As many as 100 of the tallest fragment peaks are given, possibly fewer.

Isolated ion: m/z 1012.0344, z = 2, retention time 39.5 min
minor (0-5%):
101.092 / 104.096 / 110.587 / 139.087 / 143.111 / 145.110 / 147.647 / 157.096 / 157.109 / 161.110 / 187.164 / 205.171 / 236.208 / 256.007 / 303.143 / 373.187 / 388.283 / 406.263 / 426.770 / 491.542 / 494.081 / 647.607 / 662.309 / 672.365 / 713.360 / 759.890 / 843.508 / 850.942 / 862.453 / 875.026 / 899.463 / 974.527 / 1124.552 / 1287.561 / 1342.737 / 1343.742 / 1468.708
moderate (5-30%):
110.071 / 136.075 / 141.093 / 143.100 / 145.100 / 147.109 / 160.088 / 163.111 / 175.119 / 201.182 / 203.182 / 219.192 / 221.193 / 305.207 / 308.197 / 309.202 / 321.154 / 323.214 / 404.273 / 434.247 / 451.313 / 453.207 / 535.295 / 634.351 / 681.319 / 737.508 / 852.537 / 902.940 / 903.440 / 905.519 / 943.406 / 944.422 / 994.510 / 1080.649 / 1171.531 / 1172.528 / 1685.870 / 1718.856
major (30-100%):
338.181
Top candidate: (itraq8)-K(itraq8)DIDFDVEDYR
Probability correct: 99%
Alternatives: n/a
Molecular formula: C76[13C]14H139N21[15N]2O29
Calculated monoisotopic mass: 2022.0519 Da
Precursor error: +1.1 ppm
Matched intensity: 39%
Bond coverage: 7 of 10
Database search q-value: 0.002
Specificity: one end was not made by the enzyme
Labelled peaks:
Imm-Y: 136.075
y1-H2O: 157.109
y1: 175.119
y2-NH3: 321.154
y2: 338.181
y3: 453.207
y5: 681.319
b1: 737.508
b2: 852.537
y7: 943.406
b4: 1080.649
y9: 1171.531
y9 isotope: 1172.528
b6: 1342.737
b6 isotope: 1343.742
b9: 1685.870

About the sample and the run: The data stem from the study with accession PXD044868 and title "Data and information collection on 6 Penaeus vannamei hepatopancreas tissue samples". The origin of the sample is Penaeus vannamei. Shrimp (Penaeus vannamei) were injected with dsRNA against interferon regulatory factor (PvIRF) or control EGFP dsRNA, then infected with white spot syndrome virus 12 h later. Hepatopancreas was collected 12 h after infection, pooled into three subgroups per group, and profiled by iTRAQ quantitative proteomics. Conditions of this sample: material: hepatopancreas; treatment: white spot syndrome virus infection; time: 12 h post infection. For digestion, trypsin was used. Note that the instrument was Q Exactive HF.